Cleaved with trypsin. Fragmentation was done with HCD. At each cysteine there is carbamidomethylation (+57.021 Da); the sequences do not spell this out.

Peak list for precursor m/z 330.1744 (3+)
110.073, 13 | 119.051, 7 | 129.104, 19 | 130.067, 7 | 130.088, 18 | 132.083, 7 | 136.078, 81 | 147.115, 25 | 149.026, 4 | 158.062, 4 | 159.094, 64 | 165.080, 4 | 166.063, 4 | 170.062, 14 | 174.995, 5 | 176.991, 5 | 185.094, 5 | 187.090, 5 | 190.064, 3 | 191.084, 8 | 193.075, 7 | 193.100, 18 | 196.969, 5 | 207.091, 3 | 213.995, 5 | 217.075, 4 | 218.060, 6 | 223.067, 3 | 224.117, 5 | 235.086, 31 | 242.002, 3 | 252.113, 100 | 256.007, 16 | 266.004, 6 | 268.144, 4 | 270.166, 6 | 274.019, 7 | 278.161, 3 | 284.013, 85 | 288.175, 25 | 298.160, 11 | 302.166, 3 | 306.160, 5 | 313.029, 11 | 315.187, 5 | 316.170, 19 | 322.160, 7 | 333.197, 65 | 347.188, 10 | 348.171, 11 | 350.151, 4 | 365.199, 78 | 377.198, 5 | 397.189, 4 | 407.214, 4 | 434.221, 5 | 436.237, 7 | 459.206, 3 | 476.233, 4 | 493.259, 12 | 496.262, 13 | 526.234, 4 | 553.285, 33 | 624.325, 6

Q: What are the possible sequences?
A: NHIAGYWK (prob. 0.99)

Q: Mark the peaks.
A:
252.113	b2
136.078	immonium Y
365.199	b3
333.197	y2
159.094	immonium W
553.285	y4
235.086	b2-17
147.115	y1
316.170	y2-17
129.104	y1-18
130.088	y1-17
496.262	y3
110.073	immonium H
493.259	b5
348.171	b3-17
347.188	b3-18
436.237	b4
624.325	y5
315.187	y2-18
224.117	a2
476.233	b5-17

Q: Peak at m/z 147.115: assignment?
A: It is y1 at m/z 147.115: the last residue (K), charge 1+.

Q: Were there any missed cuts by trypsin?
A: Count: 0.

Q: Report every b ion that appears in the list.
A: b2, b3, b4 and b5.

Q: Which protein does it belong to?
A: Protein wntless homolog (WLS, Q5T9L3), residues 330 to 337.